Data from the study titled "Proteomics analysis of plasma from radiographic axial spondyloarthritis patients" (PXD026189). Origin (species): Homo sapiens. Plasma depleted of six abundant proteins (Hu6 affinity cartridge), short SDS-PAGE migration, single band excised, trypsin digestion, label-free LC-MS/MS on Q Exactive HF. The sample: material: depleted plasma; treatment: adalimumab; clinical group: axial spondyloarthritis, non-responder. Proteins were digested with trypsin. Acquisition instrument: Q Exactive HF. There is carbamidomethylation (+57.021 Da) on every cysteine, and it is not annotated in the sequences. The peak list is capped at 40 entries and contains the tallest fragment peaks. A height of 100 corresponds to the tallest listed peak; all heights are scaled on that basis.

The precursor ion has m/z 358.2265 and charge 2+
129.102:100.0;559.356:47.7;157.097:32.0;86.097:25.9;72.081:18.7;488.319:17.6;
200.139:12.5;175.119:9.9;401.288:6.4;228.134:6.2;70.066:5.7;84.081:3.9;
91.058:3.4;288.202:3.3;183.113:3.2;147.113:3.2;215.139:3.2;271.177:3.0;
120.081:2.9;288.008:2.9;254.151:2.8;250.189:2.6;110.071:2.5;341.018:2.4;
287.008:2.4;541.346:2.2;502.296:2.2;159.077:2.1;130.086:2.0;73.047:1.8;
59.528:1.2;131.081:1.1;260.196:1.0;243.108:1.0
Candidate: GVASLLR (99%)
Mods: none; Explained intensity: 85%
Fragment matches:
175.12,y(1)
288.20,y(2)
401.29,y(3)
488.32,y(4)
559.36,y(5)
157.10,b(2)
228.13,b(3)
271.18,y(2)-NH3
541.35,y(5)-H2O
129.10,a(2)
200.14,a(3)
131.08,int AS-CO
159.08,int AS
72.08,imm(V)
86.10,imm(L/I)